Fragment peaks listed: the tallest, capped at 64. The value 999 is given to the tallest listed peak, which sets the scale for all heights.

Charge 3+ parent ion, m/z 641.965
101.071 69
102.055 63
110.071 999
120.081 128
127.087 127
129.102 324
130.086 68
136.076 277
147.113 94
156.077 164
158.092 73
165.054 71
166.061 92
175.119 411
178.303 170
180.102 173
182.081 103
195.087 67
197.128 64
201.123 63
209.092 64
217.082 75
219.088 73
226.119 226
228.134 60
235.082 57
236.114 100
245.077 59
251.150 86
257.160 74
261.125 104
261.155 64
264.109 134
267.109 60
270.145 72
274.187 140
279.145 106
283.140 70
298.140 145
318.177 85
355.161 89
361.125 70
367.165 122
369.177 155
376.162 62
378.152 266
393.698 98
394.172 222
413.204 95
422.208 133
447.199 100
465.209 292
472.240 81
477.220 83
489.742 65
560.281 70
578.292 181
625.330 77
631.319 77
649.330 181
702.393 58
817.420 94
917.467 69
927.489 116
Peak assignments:
y1	147.113
y2	261.155
y3	318.177
b2	279.145
b3	394.172
b4	465.209
b5	578.292
b6	649.330
b7++	393.698
b8++	422.208
y1-H2O	129.102
y1-NH3	130.086
b3-H2O	376.162
b4-H2O	447.199
b5-H2O	560.281
b6-H2O	631.319
b8-H2O++	413.204
a2	251.150
Q immonium	101.071
E immonium	102.055
H immonium	110.071
Y immonium	136.076
Best match: (fo)-IHDAIAHGYVEDEQGNK, very likely, 85%
PTMs: formylation on the N-terminus
Formula: C82H122N24O30
Matched intensity: 45%
Bond coverage: 10 of 16
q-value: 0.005

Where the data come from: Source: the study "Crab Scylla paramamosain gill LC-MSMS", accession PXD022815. Species: Scylla paramamosain. Proteolysis: trypsin. The peptide ions were fragmented by HCD; the mass spectrometer was Orbitrap Fusion Lumos.